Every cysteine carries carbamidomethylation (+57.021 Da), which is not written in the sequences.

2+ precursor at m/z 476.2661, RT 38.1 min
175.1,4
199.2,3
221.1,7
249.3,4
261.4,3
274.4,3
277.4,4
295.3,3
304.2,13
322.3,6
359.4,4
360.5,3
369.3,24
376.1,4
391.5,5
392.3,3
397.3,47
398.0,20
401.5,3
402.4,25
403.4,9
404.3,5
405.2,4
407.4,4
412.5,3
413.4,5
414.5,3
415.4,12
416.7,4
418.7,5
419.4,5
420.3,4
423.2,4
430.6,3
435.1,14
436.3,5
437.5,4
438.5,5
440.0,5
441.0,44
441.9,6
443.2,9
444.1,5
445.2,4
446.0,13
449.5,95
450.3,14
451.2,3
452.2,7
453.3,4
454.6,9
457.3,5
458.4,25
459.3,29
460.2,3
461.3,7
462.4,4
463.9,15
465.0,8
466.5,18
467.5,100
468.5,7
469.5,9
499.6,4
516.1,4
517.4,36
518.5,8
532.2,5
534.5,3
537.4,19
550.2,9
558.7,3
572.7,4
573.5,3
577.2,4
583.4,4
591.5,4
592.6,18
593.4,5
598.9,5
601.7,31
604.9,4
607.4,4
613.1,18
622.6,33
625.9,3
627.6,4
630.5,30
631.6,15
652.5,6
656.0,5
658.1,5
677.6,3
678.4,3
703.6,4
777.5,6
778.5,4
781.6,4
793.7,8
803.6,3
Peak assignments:
m/z 175.1: y(1) +R
m/z 458.4: y(4) +VPS
m/z 397.3: b(4)
m/z 777.5: b(8)
m/z 467.5: precursor-H2O++
Candidates:
1. GLEPPVPSR | highly likely, 90%
Formula: C42H70N12O13 | Precursor mass error: -0.9 ppm | Explained intensity: 17% | Bond coverage: 3 of 8 | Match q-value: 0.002 | Source protein: non-specific serine/threonine protein kinase (Map4k4, A0A0A6YW53) | Position in protein: 559-567 | Organism: Mus musculus

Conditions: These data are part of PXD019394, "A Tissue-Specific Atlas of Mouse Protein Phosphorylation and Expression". The sample was prepared from Mus musculus. Sample details: run type: fraction series; material: brain; extract: whole proteome, in-gel tryptic digest; fraction: 1. enzyme=trypsin. Instrument used: LTQ Orbitrap. Fragmentation used: CID. Expect fragment mass errors of up to 0.5 m/z.